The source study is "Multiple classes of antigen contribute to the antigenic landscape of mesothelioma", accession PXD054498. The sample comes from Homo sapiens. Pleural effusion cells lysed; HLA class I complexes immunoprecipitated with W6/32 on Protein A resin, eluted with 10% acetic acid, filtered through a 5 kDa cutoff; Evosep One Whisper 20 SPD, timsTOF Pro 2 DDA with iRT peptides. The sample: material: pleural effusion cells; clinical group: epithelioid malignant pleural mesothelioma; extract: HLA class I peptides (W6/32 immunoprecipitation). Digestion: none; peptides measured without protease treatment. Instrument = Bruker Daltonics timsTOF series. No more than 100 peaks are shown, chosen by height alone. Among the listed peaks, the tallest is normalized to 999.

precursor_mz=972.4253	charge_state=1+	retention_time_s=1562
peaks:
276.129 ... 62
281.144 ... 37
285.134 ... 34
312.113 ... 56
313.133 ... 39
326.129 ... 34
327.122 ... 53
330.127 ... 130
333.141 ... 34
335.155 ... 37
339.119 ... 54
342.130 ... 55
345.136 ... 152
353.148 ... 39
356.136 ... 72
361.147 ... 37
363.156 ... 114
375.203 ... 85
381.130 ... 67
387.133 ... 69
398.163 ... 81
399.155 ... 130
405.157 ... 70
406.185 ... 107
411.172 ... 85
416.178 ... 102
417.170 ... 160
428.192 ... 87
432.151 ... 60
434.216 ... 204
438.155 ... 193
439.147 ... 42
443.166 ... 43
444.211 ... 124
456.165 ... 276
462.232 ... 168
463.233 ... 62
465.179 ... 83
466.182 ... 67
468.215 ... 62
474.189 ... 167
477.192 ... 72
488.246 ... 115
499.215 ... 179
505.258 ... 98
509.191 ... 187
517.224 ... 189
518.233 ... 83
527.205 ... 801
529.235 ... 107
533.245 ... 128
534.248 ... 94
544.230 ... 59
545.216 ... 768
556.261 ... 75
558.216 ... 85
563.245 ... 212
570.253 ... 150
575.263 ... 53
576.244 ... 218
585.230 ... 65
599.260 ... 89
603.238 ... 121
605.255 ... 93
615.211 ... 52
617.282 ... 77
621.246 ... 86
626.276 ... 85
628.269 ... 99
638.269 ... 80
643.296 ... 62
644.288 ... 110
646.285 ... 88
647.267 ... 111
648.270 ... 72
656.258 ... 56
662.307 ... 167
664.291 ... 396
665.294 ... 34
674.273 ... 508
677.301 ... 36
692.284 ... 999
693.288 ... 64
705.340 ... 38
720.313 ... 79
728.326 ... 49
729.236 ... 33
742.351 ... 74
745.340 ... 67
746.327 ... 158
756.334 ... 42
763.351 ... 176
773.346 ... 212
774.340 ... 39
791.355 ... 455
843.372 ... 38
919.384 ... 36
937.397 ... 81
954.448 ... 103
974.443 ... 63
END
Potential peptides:
- EEASGAFVY [0.99]
Modified residues: none
Theoretical neutral mass: 971.4236 Da
Share of listed intensity explained: 49%
Organism: Homo sapiens
Explained peaks:
276.129,int GAF
281.144,y2+
330.127,b3+
345.136,int EASG
375.203,int GAFV
399.155,b4-H2O+
417.170,b4+
456.165,b5-H2O+
474.189,b5+
517.224,a6+
518.233,a6+ iso1
527.205,b6-H2O+
545.216,b6+
556.261,y5+
643.296,y6+
664.291,a7+
665.294,a7+ iso1
674.273,b7-H2O+
692.284,b7+
693.288,b7+ iso1
763.351,a8+
773.346,b8-H2O+
774.340,b8-H2O+ iso1
791.355,b8+
843.372,y8+
954.448,p-H2O+